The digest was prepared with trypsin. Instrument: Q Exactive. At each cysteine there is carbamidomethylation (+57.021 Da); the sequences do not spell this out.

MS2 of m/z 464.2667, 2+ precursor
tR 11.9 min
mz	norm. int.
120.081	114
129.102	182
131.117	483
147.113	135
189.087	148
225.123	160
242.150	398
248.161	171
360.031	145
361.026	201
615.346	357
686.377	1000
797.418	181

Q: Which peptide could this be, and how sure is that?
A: LQANGPVTK
Certainty: 99%

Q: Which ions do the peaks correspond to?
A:
- y1, 147.113
- y2, 248.161
- y6, 615.346
- y7, 686.377
- b2, 242.150
- y1-H2O, 129.102
- y8-NH3, 797.418
- b2-NH3, 225.123

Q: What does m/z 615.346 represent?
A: At m/z 615.346 the ion is y6, which denotes the last 6 residues (NGPVTK), charge 1+.

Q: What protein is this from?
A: Nucleolar and coiled-body phosphoprotein 1 (NOLC1, A0A8I3PHD1), residues 68 to 76; the same sequence is also encoded elsewhere (other genes: 1).